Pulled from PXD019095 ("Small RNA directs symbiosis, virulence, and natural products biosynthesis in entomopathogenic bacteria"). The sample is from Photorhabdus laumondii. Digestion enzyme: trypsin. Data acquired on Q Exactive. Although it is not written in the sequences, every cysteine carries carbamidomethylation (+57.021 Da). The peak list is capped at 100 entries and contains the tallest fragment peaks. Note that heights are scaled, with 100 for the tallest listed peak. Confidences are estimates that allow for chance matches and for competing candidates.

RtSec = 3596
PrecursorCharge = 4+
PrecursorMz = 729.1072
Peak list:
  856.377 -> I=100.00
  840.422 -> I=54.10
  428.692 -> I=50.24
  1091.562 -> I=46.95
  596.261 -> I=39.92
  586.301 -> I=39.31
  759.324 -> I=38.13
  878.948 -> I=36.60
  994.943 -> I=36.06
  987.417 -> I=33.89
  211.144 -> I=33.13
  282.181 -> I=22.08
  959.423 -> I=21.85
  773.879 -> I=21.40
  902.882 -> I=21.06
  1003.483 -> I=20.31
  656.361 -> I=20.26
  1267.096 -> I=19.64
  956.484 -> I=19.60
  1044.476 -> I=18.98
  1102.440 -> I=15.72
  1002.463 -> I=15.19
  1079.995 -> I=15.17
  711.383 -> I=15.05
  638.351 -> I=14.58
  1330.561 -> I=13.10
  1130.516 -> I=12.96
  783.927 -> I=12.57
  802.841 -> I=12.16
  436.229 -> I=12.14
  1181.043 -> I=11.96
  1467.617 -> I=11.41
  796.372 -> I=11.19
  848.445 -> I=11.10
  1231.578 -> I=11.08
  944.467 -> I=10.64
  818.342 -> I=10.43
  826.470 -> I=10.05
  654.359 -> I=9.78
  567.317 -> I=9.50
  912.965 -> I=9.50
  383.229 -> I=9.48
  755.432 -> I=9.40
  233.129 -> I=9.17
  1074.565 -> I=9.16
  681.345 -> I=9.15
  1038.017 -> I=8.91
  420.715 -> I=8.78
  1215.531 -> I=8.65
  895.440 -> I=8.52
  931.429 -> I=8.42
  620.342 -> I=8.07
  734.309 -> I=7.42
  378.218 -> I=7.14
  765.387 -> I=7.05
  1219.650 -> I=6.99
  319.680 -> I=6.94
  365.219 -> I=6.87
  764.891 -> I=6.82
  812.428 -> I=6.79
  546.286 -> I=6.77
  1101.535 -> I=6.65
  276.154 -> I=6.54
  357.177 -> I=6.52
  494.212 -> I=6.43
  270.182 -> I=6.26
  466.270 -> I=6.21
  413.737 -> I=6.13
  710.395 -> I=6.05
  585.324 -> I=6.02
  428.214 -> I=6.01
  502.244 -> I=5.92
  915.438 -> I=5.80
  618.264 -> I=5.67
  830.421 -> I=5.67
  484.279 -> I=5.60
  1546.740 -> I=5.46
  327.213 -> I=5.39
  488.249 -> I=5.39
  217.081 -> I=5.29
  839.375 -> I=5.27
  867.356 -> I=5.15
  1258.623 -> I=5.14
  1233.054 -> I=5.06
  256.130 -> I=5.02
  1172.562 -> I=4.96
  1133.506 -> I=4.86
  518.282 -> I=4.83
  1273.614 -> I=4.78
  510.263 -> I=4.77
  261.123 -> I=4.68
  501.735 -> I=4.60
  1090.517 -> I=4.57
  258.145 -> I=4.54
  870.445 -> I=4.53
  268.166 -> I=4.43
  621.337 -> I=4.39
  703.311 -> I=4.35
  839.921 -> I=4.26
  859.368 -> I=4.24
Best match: GIPIATTTAVALAEHHDIDMPYCFNR
Certainty: 0.99
Also possible: -
Modified residues: only the fixed ones | Formula: C128H197N35O39S2 | Theoretical neutral mass: 2912.3949 Da | Error: +1.6 ppm | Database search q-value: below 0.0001
Explained peaks: internal IP at 211.14, internal PY-28 at 233.13, internal PY at 261.12, b3 at 268.17, internal PIA at 282.18, internal PIAT at 383.23, y6(2+) at 428.69, y3 at 436.23, internal PIATT at 484.28, y7(2+) at 494.21, internal PIATTT at 585.32, y4 at 596.26, y11(2+) at 734.31, b8 at 755.43, y5 at 759.32, y12(2+) at 802.84, b9 at 826.47, y6 at 856.38, y13(2+) at 867.36, y14(2+) at 902.88, y15(2+) at 959.42, y7 at 987.42, y16(2+) at 994.94, y17(2+) at 1044.48, y18(2+) at 1080.00, y8 at 1102.44, y19(2+) at 1130.52, y20(2+) at 1181.04, y9 at 1215.53, y21(2+) at 1231.58, y22(2+) at 1267.10, y10 at 1330.56, y11 at 1467.62